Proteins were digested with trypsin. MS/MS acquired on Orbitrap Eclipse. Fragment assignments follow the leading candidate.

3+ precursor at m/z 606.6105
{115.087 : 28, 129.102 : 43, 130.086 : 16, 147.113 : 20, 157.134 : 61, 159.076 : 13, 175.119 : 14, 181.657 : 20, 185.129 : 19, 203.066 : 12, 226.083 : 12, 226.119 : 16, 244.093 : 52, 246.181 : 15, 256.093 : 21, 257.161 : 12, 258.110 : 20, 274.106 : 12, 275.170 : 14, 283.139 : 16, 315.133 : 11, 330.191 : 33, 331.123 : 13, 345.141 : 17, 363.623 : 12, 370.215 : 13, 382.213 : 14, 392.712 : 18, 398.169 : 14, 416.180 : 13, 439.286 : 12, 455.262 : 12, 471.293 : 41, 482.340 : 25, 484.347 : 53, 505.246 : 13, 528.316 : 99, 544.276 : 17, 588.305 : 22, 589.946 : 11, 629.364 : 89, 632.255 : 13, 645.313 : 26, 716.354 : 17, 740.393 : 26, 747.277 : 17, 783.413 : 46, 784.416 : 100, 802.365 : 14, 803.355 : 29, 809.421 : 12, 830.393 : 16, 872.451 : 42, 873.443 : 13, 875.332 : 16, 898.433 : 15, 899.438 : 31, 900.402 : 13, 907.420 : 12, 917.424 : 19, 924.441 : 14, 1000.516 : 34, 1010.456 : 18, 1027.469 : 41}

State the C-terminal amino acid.
Residue: lysine (K).

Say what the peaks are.
147.11 = y1 +K; 246.18 = y2 +V; 471.29 = y4 +PQ; 528.32 = y5 +G; 629.36 = y6 +T; 872.45 = y8 +DQ; 1000.52 = y10 +GA; 258.11 = b3 +AAD; 345.14 = b4 +S; 416.18 = b5 +A; 632.26 = b7 +ES; 747.28 = b8 +D; 875.33 = b10 +AG; 129.10 = y1-H2O; 130.09 = y1-NH3; 740.39 = y7-NH3; 370.22 = y7-H2O^2; 398.17 = b5-H2O; 115.09 = a2; 244.09 = internal-DAG; 256.09 = internal-ADS-H2O; 274.11 = internal-ADS; 283.14 = internal-GPQ; 315.13 = internal-ADQ; 331.12 = internal-SDAG; 382.21 = internal-GPQV

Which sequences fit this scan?
AADSAESDAGADQTGPQVK
Match probability: 99%
Probable second peptide in the scan: SKGEAGTGDVSNATTHMR/3 at m/z 606.95, with 175.12 = y1; 645.31 = y5; 716.35 = y6; 803.36 = b9; 830.39 = y7; 917.42 = y8